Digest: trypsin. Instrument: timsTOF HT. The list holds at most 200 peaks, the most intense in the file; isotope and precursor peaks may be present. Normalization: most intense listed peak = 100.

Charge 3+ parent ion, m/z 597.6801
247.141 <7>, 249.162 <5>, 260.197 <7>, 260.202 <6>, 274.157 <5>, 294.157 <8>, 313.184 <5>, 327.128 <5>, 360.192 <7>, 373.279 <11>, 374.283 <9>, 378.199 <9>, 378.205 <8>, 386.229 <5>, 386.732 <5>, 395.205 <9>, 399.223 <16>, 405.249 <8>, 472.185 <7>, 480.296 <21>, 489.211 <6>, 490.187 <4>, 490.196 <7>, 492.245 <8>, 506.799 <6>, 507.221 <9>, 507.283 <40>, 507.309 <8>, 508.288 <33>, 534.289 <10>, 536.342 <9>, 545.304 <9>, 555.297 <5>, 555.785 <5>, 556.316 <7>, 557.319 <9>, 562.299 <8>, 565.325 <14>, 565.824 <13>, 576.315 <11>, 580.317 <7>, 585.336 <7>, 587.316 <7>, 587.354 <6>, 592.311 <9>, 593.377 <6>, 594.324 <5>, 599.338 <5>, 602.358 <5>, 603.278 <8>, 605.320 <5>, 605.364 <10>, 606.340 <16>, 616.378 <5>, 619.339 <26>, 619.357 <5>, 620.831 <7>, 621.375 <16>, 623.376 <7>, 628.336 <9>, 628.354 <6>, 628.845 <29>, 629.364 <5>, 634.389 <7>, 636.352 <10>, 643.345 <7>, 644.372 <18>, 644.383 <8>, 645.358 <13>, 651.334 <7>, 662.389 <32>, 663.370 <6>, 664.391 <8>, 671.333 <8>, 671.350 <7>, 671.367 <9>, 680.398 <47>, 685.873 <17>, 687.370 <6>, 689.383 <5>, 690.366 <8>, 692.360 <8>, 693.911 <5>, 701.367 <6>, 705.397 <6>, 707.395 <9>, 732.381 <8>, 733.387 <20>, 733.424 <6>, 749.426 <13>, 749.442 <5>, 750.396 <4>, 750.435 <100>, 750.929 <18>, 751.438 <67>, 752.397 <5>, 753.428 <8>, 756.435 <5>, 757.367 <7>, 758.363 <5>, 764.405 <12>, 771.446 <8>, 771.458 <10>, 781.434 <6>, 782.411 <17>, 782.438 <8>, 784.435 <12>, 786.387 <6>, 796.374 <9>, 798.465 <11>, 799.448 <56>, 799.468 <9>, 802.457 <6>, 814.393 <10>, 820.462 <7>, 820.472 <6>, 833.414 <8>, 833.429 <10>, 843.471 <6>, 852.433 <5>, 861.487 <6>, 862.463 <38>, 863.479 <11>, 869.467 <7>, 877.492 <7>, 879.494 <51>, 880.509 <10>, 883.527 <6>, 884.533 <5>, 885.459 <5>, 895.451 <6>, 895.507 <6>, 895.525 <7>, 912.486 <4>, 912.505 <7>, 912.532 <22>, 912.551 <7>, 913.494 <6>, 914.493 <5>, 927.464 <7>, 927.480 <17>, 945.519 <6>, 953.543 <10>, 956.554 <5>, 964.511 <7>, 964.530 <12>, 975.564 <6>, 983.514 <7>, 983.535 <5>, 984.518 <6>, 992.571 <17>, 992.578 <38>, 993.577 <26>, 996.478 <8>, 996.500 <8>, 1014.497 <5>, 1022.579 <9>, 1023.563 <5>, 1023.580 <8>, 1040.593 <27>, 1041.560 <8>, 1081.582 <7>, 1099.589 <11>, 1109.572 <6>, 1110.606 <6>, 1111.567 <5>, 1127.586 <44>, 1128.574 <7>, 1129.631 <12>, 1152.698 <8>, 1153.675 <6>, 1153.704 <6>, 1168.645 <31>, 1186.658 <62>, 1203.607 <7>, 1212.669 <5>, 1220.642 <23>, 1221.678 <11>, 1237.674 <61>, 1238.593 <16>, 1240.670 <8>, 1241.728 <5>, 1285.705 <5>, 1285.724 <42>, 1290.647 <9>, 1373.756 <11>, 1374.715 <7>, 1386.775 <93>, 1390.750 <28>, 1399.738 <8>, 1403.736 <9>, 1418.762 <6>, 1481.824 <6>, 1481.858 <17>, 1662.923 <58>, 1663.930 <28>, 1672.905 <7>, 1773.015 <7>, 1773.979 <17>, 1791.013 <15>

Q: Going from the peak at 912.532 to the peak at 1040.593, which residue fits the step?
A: Measured gap 128.061 versus residue mass 128.059: a match to glutamine (Q).

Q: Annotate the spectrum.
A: 260.197: y2 | 373.279: y3 | 536.342: y4 | 623.376: y5 | 680.398: y6 | 879.494: y8 | 992.578: y9 | 1129.631: y10 | 565.325: y10++ | 1186.658: y11 | 1285.724: y12 | 1386.775: y13 | 750.435: y14++ | 1662.923: y15 | 405.249: b3 | 605.364: b5 | 662.389: b6 | 799.448: b7 | 912.532: b8 | 1040.593: b9 | 556.316: b10++ | 1168.645: b11 | 628.336: b12++ | 1418.762: b13 | 663.370: y6-NH3 | 733.424: y7-H2O | 861.487: y8-H2O | 862.463: y8-NH3 | 975.564: y9-NH3 | 1481.858: y14-H2O | 274.157: b2-H2O | 587.354: b5-H2O | 644.372: b6-H2O | 645.358: b6-NH3 | 781.434: b7-H2O | 782.411: b7-NH3 | 895.507: b8-NH3 | 1022.579: b9-H2O | 1023.563: b9-NH3 | 576.315: b11-NH3++ | 1237.674: b12-H2O | 619.339: b12-H2O++ | 701.367: b13-NH3++ | 634.389: a6 | 884.533: a8 | 1390.750: a13 | 1791.013: p | 294.157: internal VGH | 360.192: internal YIT-H2O | 378.205: internal YIT | 395.205: internal TVGH | 565.824: y10++ M+1 | 993.577: y9 M+1 | 1023.580: b9-H2O M+1 | 1663.930: y15 M+1

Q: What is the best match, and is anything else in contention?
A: KYITVGHLQAGSYLLK
Probability: 0.99

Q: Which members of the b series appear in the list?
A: b3, b5, b6, b7, b8, b9, b10, b11, b12 and b13.

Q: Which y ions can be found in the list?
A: y2, y3, y4, y5, y6, y8, y9, y10, y11, y12, y13, y14 and y15.